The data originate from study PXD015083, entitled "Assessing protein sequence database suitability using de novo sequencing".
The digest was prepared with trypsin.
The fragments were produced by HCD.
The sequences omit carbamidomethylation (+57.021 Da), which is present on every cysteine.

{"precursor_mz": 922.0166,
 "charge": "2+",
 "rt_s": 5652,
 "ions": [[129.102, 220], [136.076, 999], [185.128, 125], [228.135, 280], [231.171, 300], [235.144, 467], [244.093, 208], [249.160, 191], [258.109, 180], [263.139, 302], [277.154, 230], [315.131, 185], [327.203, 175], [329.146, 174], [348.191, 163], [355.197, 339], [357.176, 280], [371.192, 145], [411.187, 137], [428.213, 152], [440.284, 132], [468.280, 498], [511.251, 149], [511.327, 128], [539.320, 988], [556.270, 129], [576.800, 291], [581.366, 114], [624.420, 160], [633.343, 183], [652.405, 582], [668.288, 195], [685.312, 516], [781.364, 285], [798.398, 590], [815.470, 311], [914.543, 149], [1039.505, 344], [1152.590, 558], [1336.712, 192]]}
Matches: {"LNEAQEIPSGLLALYVL": "99%"}
Modified residues: none
Elemental formula: C85H139N19O26
Calculated mass: 1842.0139 Da
Mass error: +2.6 ppm
Matched intensity: 78%
Backbone bonds with an ion: 10 of 16
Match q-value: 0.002
Precursor neutral mass: 1842.019 Da
Specificity: one end was not made by the enzyme
Assigned peaks: 231.171 y(2) | 228.135 b(2) | 357.176 b(3) | 428.213 b(4) | 556.270 b(5) | 685.312 b(6) | 798.398 b(7) | 1039.505 b(10) | 1152.590 b(11) | 1336.712 b(13) | 411.187 b(4)-NH3 | 668.288 b(6)-NH3 | 781.364 b(7)-NH3 | 185.128 internal-LA | 235.144 internal-YV-CO | 244.093 internal-NE | 249.160 internal-LY-CO | 258.109 internal-QE | 263.139 internal-YV | 277.154 internal-LY | 315.131 internal-NEA | 329.146 internal-EAQ | 348.191 internal-ALY | 355.197 internal-IPSG | 371.192 internal-QEI | 468.280 internal-PSGLL | 539.320 internal-PSGLLA | 136.076 Imm-Y